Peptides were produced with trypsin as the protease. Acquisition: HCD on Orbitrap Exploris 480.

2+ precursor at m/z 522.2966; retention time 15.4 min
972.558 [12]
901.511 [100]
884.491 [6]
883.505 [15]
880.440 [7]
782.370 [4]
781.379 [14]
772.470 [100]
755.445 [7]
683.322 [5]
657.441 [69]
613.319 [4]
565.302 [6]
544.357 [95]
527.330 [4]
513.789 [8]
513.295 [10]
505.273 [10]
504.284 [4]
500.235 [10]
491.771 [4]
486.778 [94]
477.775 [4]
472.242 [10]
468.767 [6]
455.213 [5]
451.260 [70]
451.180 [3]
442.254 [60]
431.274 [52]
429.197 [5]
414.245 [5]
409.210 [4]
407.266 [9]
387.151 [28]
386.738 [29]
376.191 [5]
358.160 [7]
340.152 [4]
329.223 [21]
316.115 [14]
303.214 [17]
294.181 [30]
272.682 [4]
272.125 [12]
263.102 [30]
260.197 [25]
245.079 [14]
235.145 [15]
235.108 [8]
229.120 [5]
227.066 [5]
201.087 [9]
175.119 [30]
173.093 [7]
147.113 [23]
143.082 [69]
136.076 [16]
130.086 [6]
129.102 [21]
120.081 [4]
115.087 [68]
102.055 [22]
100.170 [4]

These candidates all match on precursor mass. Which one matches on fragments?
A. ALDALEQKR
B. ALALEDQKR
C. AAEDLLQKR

The answer is C.

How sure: 0.99
Identified fragments:
E immonium	102.055
a2	115.087
b2	143.082
internal AE-CO	173.093
y1	175.119
internal AE	201.087
internal ED-H2O	227.066
internal DL	229.120
internal ED	245.079
b3	272.125
y4++	272.682
y2	303.214
internal AED	316.115
y5++	329.223
internal EDL-H2O	340.152
internal EDL	358.160
y6++	386.738
b4	387.151
y3-NH3	414.245
internal AEDL	429.197
y3	431.274
y7-H2O++	442.254
y7++	451.260
a5	472.242
y8-H2O++	477.775
y8++	486.778
b5	500.235
prec-H2O++	513.295
y4-NH3	527.330
y4	544.357
b6	613.319
y5	657.441
y6-NH3	755.445
y6	772.470
y7-H2O	883.505
y7-NH3	884.491
y7	901.511